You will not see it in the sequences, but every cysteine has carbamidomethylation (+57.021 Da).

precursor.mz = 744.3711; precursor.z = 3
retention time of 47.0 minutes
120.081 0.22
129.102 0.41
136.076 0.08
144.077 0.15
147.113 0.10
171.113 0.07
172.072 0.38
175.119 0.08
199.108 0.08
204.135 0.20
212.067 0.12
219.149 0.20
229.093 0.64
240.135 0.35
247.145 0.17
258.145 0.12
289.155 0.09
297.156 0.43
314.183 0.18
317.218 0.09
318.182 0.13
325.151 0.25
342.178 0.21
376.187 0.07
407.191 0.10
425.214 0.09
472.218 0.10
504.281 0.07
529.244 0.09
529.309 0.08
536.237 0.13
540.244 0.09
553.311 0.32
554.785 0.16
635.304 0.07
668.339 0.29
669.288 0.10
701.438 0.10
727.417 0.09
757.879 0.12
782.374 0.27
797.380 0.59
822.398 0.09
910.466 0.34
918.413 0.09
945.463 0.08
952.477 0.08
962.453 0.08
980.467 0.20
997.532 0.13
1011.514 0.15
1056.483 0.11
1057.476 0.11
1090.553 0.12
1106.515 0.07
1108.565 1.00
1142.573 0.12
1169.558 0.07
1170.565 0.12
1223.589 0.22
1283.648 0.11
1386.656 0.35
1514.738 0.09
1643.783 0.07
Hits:
1) (+43.01)-QGIFVEKYDPTIEDSYRK | confident
Mods: carbamylation on the N-terminus
Formula: C100H151N25O33
Intensity explained: 73%
Measured neutral mass: 2230.091 Da
Order taken from the database: F4-V5, S15-R17
Fragment matches:
  120.081 imm. F
  129.102 y1-H2O
  136.076 imm. Y
  144.077 a1
  147.113 y1
  171.113 int. GI
  172.072 b1
  199.108 int. PT
  212.067 b2-NH3
  219.149 int. FV-CO
  229.093 b2
  240.135 int. EK-H2O
  247.145 int. FV
  258.145 int. EK
  314.183 a3
  318.182 int. GIF
  325.151 b3-NH3
  342.178 b3
  376.187 int. FVE
  407.191 int. KYD
  472.218 b4-NH3
  504.281 int. FVEK
  536.237 int. EKYD
  553.311 y4
  554.785 y9++
  668.339 y5
  757.879 y12++
  797.380 y6
  822.398 y13++
  910.466 y7
  945.463 y15++
  1011.514 y8
  1090.553 y9-H2O
  1106.515 b9-NH3
  1108.565 y9
  1223.589 y10
  1386.656 y11
  1514.738 y12
  1643.783 y13

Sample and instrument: In terms of species, the sample is from Homo sapiens. The sample: clinical group: histologically normal; time: adult; material: natural killer cells; extract: basic reversed-phase peptide fractionation; method: basic reversed-phase fractionation, LTQ Orbitrap Elite; fraction: 28. Fragmentation type: HCD.